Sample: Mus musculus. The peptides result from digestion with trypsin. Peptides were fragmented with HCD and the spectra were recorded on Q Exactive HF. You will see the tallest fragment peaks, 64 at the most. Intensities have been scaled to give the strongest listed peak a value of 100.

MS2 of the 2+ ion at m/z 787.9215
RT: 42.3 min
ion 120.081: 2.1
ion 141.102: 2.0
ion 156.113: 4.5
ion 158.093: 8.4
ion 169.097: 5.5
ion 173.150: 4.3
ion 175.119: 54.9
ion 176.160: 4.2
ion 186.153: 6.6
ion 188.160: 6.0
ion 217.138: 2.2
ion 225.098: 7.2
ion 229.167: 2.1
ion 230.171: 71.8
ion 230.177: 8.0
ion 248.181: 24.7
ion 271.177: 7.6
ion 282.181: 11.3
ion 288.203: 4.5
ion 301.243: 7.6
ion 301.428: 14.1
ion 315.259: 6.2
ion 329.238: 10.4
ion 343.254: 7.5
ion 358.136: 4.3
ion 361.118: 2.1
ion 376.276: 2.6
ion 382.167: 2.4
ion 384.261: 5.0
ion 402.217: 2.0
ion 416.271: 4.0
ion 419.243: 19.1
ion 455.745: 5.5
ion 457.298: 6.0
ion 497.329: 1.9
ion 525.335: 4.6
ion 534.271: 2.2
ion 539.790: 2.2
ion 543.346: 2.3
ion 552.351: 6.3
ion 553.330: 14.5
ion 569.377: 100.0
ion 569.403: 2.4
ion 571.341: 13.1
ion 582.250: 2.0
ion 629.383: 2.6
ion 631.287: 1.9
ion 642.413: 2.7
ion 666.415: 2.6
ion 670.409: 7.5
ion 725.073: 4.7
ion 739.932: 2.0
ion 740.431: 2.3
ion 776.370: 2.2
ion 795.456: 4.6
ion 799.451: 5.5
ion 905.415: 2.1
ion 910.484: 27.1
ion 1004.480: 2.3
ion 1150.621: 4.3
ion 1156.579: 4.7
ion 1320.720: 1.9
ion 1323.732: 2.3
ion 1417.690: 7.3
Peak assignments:
  175.119 y1
  288.203 y2
  419.243 y3
  534.271 y4
  776.370 y6
  905.415 y7
  1004.480 y8
  343.254 b1
  457.298 b2
  571.341 b3
  670.409 b4
  799.451 b5
  1156.579 b8
  158.093 y1-NH3
  271.177 y2-NH3
  402.217 y3-NH3
  631.287 y5-NH3
  553.330 b3-H2O
  910.484 b6-NH3
  315.259 a1
  543.346 a3
  642.413 a4
  358.136 internal-QND
  361.118 internal-NDM
  230.171 intact tag
Rank 1: [TMT6plex]-INNVEQNDMLR, fairly high, 90%
Precursor mass error: +12.6 ppm
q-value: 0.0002
Species: Mus musculus
Precursor neutral mass: 1573.828 Da
Order not fixed by the main ion series: Q6-N7